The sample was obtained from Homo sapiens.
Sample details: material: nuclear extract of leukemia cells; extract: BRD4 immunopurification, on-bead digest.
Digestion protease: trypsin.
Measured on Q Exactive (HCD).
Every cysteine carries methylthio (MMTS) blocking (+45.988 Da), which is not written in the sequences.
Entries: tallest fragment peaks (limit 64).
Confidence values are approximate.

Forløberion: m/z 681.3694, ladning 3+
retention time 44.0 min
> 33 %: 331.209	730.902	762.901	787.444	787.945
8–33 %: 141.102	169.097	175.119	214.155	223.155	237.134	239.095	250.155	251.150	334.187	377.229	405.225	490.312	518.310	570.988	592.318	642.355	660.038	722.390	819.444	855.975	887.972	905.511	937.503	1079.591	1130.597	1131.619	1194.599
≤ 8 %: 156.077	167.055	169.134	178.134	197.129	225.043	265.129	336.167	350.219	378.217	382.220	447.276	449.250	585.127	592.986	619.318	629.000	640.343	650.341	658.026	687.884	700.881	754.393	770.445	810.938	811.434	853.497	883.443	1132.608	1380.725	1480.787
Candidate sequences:
1) APVHLPQRPEM(ox)KPVDVGR, probability 85%
2) APVHLPQRP(ox)EMKPVDVGR, probability 10%
Localization is not certain.
Mods: oxidation on M11
Elemental formula: C89H148N28O25S
Calculated mass: 2041.0891 Da
Mass error: -1.3 ppm
Explained intensity: 74%
Bond coverage: 9 of 17
Observed mass: 2041.086 Da
Peak labels (first sequence):
mz,ion
141.10,a2+
169.10,b2+
175.12,y1+
250.16,b3-H2O+
331.21,y3+
334.19,int. PVH
350.22,int. VHL
377.23,a4+
382.22,int. PQR
405.23,b4+
490.31,a5+
518.31,b5+
592.32,y15+++
642.36,y6+
650.34,y11++
660.04,p-CH4SO+++
700.88,b12++
730.90,y13-CH4SO++
754.39,y13-NH3++
762.90,y13++
770.45,y7+
787.44,y14-CH4SO++
787.95,y14-CH4SO++ isotope
810.94,y14-NH3++
811.43,y14-NH3++ isotope
819.44,y14++
855.98,y15-CH4SO++
887.97,y15++
905.51,y16-CH4SO++
937.50,y16++
1079.59,y10-CH4SO+